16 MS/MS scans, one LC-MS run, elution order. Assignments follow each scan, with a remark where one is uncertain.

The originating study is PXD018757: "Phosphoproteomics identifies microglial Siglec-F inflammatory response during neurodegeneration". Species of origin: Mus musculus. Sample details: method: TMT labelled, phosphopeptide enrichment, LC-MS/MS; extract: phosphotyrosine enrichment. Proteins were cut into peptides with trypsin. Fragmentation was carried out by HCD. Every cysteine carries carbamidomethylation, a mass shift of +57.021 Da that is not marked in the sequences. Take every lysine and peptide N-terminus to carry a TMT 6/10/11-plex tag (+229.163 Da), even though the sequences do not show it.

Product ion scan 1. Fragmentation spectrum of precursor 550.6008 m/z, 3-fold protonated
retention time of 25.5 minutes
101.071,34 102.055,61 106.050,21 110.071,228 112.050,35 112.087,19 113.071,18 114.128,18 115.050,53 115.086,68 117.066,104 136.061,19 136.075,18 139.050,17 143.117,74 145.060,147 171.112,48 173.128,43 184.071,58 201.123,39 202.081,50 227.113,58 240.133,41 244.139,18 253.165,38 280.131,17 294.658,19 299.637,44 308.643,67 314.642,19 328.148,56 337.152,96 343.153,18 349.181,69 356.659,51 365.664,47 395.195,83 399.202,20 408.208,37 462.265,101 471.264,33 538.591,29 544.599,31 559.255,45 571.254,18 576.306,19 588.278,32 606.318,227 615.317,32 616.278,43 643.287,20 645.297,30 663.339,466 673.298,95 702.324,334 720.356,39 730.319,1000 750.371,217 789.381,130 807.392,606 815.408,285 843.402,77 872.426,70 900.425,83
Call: FWS[Phospho]LSY[Phospho]TK - 35%
Assigned peaks: y3 (720.356), y4 (807.392), b3 (730.319), b4 (843.402), y4-H2O (789.381), y4-H2O++ (395.195), y7-H3PO4++ (588.278), a3 (702.324), a4 (815.408), prec-H2O+++ (544.599), imm Y (136.075)

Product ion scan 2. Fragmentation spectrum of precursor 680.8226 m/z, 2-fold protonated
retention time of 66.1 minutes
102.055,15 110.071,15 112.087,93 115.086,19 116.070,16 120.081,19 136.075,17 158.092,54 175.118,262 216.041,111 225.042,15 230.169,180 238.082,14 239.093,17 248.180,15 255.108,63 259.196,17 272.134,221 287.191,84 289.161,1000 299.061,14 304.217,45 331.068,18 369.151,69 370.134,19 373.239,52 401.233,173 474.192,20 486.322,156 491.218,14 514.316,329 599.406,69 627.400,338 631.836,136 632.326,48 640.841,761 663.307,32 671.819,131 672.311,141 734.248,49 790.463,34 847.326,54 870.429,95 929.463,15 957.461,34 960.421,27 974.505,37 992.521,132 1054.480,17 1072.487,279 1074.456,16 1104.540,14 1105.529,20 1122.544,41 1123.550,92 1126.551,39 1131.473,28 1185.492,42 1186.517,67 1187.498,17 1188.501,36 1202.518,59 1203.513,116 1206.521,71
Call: GNLIY[Phospho]SDNR - 99%
Formula: C52[13C]4H91N15[15N]O21P | Theoretical neutral mass: 1359.6387 Da | Cleavages seen: 8 of 8
Assigned peaks: y1 (175.118), y2 (289.161), y4 (491.218), y5 (734.248), y6 (847.326), y7 (960.421), y8 (1074.456), b1 (287.191), b2 (401.233), b3 (514.316), b4 (627.400), b5 (870.429), b6 (957.461), b7 (1072.487), y1-NH3 (158.092), y2-NH3 (272.134), y4-NH3 (474.192), b7-H2O (1054.480), a1 (259.196), a2 (373.239), a3 (486.322), a4 (599.406), a6 (929.463), prec-H3PO4++ (631.836), prec-H2O++ (671.819), prec-NH3++ (672.311), int Y[Phospho]S (331.068), imm R-NH3 (112.087), imm Y (136.075), imm Y(ph) (216.041), whole tag (230.169)

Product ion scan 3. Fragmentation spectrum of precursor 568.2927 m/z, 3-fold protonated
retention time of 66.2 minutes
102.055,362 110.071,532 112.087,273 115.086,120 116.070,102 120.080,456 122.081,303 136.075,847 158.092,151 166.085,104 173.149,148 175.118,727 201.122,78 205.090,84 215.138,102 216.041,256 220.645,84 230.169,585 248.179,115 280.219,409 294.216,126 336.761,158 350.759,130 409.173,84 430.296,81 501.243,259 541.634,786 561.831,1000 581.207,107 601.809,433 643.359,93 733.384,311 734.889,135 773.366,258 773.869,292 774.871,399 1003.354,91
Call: KIY[Phospho]SGDYYR - 70%; or KIYSGDYY[Phospho]R - 15%; or KIYSGDY[Phospho]YR - 10%
Assigned peaks, taking the likeliest candidate: y1 (175.118), y3 (501.243), y7 (1003.354), b1++ (294.216), b2++ (350.759), b6++ (601.809), y1-NH3 (158.092), imm R-NH3 (112.087), imm Y (136.075), imm Y(ph) (216.041), whole tag (230.169)

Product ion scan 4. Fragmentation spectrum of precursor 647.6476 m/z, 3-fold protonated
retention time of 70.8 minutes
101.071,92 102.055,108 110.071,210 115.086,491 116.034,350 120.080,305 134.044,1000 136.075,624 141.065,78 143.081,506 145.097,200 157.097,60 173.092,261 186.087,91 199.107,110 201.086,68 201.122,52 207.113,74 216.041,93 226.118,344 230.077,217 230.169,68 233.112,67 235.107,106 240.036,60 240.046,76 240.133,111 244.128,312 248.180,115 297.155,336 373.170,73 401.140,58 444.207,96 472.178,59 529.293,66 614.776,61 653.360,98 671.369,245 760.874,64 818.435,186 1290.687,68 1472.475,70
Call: none found

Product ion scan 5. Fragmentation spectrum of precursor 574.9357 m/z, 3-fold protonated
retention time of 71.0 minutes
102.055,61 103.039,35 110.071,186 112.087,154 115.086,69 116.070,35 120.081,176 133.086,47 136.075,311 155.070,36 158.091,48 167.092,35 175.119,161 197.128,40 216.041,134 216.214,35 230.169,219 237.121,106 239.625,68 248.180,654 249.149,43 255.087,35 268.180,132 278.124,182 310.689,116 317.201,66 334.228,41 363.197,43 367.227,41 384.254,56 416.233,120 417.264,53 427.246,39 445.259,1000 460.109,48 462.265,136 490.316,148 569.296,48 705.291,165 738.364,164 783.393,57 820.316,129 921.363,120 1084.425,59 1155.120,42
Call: SQPPYTDY[Phospho]VSTR - 99%
Formula: C70[13C]4H113N17[15N]O27P | Theoretical neutral mass: 1721.7865 Da | Cleavages seen: 9 of 11
Assigned peaks: y1 (175.119), y3 (363.197), y4 (462.265), y5 (705.291), y6 (820.316), y7 (921.363), y8 (1084.425), b1 (317.201), b2 (445.259), y1-NH3 (158.091), b2-H2O (427.246), a2 (417.264), int TDY[Phospho] (460.109), imm R-NH3 (112.087), imm Y (136.075), imm Y(ph) (216.041), whole tag (230.169)

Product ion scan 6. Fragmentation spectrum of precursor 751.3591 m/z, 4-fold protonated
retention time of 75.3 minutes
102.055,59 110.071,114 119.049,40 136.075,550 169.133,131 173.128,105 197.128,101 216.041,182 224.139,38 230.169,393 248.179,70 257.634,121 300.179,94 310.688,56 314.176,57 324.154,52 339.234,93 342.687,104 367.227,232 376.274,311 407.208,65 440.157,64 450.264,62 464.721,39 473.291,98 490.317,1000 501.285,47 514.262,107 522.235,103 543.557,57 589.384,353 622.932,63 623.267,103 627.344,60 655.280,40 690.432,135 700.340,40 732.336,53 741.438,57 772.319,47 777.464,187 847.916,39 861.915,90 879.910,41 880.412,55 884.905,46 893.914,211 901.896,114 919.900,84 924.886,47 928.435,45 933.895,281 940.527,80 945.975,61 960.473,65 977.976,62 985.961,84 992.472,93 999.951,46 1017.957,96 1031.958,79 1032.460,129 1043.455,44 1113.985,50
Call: HM[Oxidation]LGEDDY[Phospho]TRPPEPVYSTVNK - 80%; or HM[Oxidation]LGEDDYT[Phospho]RPPEPVYSTVNK - 20%
Assigned peaks, taking the likeliest candidate: y1 (376.274), y2 (490.317), y3 (589.384), y4 (690.432), y5 (777.464), y6 (940.527), b1 (367.227), b2 (514.262), b2++ (257.634), b3 (627.344), b3++ (314.176), b4++ (342.687), b5++ (407.208), b6 (928.435), b6++ (464.721), b7 (1043.455), b7++ (522.235), b10++ (772.319), b13++ (933.895), b13+++ (622.932), b14+++ (655.280), b15++ (1031.958), y2-NH3 (473.291), b2-CH4SO (450.264), b13-H2O++ (924.886), a1 (339.234), int PV-CO (169.133), int PV (197.128), int PPE (324.154), imm E (102.055), imm H (110.071), imm Y (136.075), imm Y(ph) (216.041), whole tag (230.169), b13+++ M+1 (623.267), b15++ M+1 (1032.460)

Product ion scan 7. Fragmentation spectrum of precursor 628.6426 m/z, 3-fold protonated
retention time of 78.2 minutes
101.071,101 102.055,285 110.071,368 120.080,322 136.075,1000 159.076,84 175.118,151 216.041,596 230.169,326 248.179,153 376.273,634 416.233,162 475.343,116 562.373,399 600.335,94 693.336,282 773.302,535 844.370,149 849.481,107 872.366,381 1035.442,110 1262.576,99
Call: EGY[Phospho]NVYGTESVK - 99%
Formula: C75[13C]8H129N16[15N]2O29P | Theoretical neutral mass: 1882.9120 Da | Cleavages seen: 7 of 11
Assigned peaks: y1 (376.273), y2 (475.343), y3 (562.373), y6 (849.481), b2 (416.233), b4 (773.302), b5 (872.366), b6 (1035.442), a5 (844.370), int GT (159.076), imm E (102.055), imm Y (136.075), imm Y(ph) (216.041), whole tag (230.169)

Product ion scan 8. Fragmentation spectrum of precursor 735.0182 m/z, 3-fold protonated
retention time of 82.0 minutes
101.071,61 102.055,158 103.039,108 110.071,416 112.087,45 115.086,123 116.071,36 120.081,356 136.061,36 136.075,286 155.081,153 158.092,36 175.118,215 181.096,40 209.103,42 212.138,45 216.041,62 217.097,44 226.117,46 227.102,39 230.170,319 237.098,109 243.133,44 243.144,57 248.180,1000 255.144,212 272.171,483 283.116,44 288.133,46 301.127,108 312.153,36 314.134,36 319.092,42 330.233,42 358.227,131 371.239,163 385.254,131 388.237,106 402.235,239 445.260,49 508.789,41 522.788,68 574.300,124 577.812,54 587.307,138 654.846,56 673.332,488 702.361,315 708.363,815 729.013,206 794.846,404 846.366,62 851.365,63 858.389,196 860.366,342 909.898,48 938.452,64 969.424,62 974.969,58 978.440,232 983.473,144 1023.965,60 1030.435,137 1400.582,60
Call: QVS[Phospho]KM[Oxidation]MRCY[Phospho]IPR - 25%; or QVS[Phospho]KMM[Oxidation]RCY[Phospho]IPR - 20%
Assigned peaks, taking the likeliest candidate: y1 (175.118), y2 (272.171), y3 (385.254), b1 (358.227), b7++ (708.363), b9++ (909.898), y1-NH3 (158.092), y2-NH3 (255.144), a1 (330.233), prec-H3PO4+++ (702.361), prec-H2O+++ (729.013), imm Q (101.071), imm R-NH3 (112.087), imm Y (136.075), imm Y(ph) (216.041), whole tag (230.170)

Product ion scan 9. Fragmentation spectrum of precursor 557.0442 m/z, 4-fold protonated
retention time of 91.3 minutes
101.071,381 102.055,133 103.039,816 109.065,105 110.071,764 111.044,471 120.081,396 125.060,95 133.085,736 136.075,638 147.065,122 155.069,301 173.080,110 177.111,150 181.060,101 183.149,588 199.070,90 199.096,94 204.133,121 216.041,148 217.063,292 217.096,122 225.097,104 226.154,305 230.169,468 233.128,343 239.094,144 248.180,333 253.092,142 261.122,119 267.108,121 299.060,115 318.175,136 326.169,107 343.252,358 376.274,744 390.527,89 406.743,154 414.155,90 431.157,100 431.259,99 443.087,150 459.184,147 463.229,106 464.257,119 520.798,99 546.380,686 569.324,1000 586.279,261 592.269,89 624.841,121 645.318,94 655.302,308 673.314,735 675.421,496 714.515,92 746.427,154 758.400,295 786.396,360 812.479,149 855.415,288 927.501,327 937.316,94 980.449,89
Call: IY[Phospho]SLSSQPIDHEGIK - 99%
Formula: C91[13C]8H160N21[15N]2O32P | Theoretical neutral mass: 2224.1546 Da | Cleavages seen: 11 of 14
Assigned peaks: y1 (376.274), y3 (546.380), y4 (675.421), y5 (812.479), y5++ (406.743), y6 (927.501), y6++ (464.257), y7++ (520.798), y8++ (569.324), b1 (343.252), b2 (586.279), b3 (673.314), b4 (786.396), y9-NH3++ (624.841), b3-H2O (655.302), b5-H2O (855.415), a3 (645.318), a4 (758.400), int DH-CO (225.097), int DH (253.092), int HE (267.108), int PID (326.169), int PIDH (463.229), int PIDHE (592.269), imm Q (101.071), imm E (102.055), imm H (110.071), imm Y (136.075), imm Y(ph) (216.041), whole tag (230.169)

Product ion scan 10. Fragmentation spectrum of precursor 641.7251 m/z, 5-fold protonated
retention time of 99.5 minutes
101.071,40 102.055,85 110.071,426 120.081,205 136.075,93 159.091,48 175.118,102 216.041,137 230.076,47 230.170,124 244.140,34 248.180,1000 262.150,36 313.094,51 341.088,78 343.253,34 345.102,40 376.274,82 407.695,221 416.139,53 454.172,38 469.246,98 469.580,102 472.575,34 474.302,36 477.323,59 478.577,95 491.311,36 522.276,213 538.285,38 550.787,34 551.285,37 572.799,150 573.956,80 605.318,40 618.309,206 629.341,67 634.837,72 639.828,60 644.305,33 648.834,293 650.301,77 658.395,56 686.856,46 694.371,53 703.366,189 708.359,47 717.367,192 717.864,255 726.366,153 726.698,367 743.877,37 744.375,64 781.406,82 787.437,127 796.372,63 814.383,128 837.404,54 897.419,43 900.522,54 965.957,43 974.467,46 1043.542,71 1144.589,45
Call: no peptide assigned

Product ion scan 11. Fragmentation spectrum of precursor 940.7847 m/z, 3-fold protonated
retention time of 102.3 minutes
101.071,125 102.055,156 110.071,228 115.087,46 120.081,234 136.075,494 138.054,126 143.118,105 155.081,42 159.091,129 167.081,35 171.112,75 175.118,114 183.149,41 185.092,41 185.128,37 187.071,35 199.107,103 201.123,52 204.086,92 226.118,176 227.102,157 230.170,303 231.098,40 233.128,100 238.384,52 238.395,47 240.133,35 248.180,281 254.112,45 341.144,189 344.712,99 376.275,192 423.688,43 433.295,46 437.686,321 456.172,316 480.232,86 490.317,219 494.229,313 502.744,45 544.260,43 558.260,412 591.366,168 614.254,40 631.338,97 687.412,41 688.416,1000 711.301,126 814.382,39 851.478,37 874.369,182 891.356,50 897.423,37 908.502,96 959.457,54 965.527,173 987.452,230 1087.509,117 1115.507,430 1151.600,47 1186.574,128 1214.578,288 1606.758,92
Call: TY[Phospho]HYLQVPQDDWGGYPTGGK - 95%; or TYHY[Phospho]LQVPQDDWGGYPTGGK - 5%
Formula: C121[13C]8H185N28[15N]2O39P | Theoretical neutral mass: 2819.3362 Da | Cleavages seen: 14 of 19
Assigned peaks, taking the likeliest candidate: y1 (376.275), y2 (433.295), y3 (490.317), y4 (591.366), y5 (688.416), y5++ (344.712), y6 (851.478), y7 (908.502), y8 (965.527), y9 (1151.600), y13 (1606.758), b3 (711.301), b4 (874.369), b4++ (437.686), b5 (987.452), b5++ (494.229), b6 (1115.507), b6++ (558.260), b7 (1214.578), a5 (959.457), a6 (1087.509), a7 (1186.574), int PT-CO (171.112), int PT (199.107), int PQ (226.118), int PQD (341.144), int PQDD (456.172), imm Q (101.071), imm H (110.071), imm Y (136.075), imm W (159.091), whole tag (230.170)

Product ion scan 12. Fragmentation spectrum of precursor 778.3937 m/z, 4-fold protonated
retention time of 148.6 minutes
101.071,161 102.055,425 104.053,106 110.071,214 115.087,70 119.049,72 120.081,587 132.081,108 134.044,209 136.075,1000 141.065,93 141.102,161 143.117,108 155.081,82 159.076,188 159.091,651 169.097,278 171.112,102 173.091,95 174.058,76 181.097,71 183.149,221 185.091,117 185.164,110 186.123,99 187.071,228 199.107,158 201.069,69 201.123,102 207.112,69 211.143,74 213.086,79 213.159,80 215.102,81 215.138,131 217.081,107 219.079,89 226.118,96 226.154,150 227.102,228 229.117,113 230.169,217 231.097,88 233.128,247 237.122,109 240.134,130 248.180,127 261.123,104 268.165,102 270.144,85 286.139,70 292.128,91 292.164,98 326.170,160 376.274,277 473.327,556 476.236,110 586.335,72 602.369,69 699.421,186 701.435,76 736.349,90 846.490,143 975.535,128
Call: LDQLFEM[Oxidation]ADQYQY[Phospho]QVVLVEPK - 50%; or LDQLFEM[Oxidation]ADQY[Phospho]QYQVVLVEPK - 40%
Assigned peaks, taking the likeliest candidate: y1 (376.274), y2 (473.327), y3 (602.369), y4 (701.435), b3 (586.335), b4 (699.421), b5 (846.490), b6 (975.535), int VEP (326.170), imm Q (101.071), imm E (102.055), imm M (104.053), imm F (120.081), imm Y (136.075), whole tag (230.169)

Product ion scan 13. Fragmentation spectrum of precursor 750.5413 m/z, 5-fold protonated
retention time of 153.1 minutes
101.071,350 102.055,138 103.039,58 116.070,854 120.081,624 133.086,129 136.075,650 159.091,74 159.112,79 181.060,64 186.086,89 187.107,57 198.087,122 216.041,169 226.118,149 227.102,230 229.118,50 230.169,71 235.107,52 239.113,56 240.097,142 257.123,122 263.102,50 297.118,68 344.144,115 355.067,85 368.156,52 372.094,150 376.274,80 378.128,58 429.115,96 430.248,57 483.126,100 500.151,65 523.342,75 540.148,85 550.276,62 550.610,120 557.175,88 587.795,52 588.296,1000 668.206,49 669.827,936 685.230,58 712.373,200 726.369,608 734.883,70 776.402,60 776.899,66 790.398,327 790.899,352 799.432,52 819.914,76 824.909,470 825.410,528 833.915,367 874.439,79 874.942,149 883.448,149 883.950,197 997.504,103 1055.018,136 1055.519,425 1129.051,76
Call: AEERPTFDYLQSVLDDFYTATEGQY[Phospho]QQQP - 45%; or AEERPTFDYLQSVLDDFY[Phospho]TATEGQYQQQP - 40%
Assigned peaks, taking the likeliest candidate: y1 (116.070), b2 (430.248), b8++ (588.296), b9++ (669.827), b10++ (726.369), b11++ (790.398), b12++ (833.915), b13++ (883.448), b15++ (997.504), b16++ (1055.018), y2-H2O (226.118), y2-NH3 (227.102), b12-H2O++ (824.909), b13-H2O++ (874.439), b13-NH3++ (874.942), int SV-CO (159.112), int GQ (186.086), int SV (187.107), int LD (229.118), int FD-CO (235.107), int QQ (257.123), int FD (263.102), int LDD (344.144), int QY[Phospho] (372.094), int DDF (378.128), int GQY[Phospho] (429.115), int QY[Phospho]Q (500.151), int GQY[Phospho]Q (557.175), imm Q (101.071), imm E (102.055), imm F (120.081), imm Y (136.075), imm Y(ph) (216.041), whole tag (230.169), b11++ M+1 (790.899), b12-H2O++ M+1 (825.410), b13++ M+1 (883.950)

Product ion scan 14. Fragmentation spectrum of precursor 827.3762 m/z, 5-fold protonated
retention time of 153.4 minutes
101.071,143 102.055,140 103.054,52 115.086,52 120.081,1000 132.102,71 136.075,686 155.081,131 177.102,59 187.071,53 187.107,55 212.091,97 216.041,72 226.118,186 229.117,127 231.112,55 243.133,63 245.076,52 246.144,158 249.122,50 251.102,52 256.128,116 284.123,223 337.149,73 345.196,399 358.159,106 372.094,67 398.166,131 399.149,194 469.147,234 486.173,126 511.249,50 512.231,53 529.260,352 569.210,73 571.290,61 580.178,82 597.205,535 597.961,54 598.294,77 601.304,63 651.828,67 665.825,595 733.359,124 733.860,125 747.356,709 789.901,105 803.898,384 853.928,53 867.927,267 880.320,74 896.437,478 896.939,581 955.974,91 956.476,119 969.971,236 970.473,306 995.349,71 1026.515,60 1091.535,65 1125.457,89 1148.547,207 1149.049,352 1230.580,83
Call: DPEERPTFEYLQGFLEDYFTATEPQY[Phospho]QPGENL - 80%; or DPEERPTFEYLQGFLEDY[Phospho]FTATEPQYQPGENL - 10%
Assigned peaks, taking the likeliest candidate: y1 (132.102), y2 (246.144), y5 (529.260), y9 (1125.457), b1 (345.196), b3 (571.290), b8++ (601.304), b9++ (665.825), b10++ (747.356), b11++ (803.898), b12++ (867.927), b13++ (896.437), b14++ (969.971), b15++ (1026.515), b17++ (1148.547), y2-NH3 (229.117), y3-NH3 (358.159), y5-H2O (511.249), y5-NH3 (512.231), int PG (155.081), int GE (187.071), int PQ (226.118), int TF-H2O (231.112), int LE (243.133), int ED (245.076), int TF (249.122), int PGE (284.123), int QY[Phospho] (372.094), int PGEN (398.166), int PQY[Phospho] (469.147), int PQY[Phospho]Q (597.205), imm Q (101.071), imm E (102.055), imm F (120.081), imm Y (136.075), imm Y(ph) (216.041), b13++ M+1 (896.939), b14++ M+1 (970.473), b17++ M+1 (1149.049)

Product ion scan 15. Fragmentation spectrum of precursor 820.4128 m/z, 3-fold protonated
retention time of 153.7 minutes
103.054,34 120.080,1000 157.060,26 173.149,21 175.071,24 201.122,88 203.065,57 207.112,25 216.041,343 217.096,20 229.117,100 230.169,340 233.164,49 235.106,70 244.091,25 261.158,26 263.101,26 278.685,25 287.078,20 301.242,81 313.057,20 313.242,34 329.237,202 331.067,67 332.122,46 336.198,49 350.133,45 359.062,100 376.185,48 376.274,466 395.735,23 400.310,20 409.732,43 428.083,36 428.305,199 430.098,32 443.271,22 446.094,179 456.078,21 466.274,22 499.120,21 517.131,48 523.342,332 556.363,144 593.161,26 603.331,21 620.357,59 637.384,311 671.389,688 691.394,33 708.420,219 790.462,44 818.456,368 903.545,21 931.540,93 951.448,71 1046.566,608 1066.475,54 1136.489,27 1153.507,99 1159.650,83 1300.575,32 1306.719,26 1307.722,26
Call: VVQDFIDIFSDY[Phospho]ANFK - 99%
Formula: C107[13C]8H170N21[15N]2O34P | Theoretical neutral mass: 2458.2227 Da | Cleavages seen: 15 of 15
Assigned peaks: y1 (376.274), y2 (523.342), y3 (637.384), y4 (708.420), y5 (951.448), y6 (1066.475), y7 (1153.507), y8 (1300.575), b1 (329.237), b2 (428.305), b3 (556.363), b4 (671.389), b5 (818.456), b6 (931.540), b7 (1046.566), b8 (1159.650), b9 (1306.719), y3-NH3 (620.357), y4-NH3 (691.394), y7-NH3 (1136.489), a1 (301.242), a2 (400.310), a5 (790.462), a6 (903.545), int SD-CO (175.071), int ID-CO (201.122), int SD (203.065), int FS-CO (207.112), int FS-H2O (217.096), int ID (229.117), int FI-CO (233.164), int FS (235.106), int QD (244.091), int FI (261.158), int DF (263.101), int DY[Phospho]-CO (331.067), int FSD-H2O (332.122), int FSD (350.133), int DY[Phospho] (359.062), int DFI (376.185), int SDY[Phospho]-H2O (428.083), int DY[Phospho]A (430.098), int SDY[Phospho] (446.094), int SDY[Phospho]A (517.131), int FSDY[Phospho] (593.161), imm F (120.080), imm Y(ph) (216.041), whole tag (230.169), b9 M+1 (1307.722)

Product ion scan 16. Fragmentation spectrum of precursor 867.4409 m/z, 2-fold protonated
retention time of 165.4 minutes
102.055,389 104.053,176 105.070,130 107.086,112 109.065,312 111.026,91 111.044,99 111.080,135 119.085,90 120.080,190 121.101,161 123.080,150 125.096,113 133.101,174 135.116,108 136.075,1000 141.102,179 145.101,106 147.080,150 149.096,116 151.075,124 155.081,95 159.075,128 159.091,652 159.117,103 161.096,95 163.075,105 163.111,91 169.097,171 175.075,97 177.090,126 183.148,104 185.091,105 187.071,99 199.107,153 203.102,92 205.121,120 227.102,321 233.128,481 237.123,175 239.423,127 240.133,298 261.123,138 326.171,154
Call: unassigned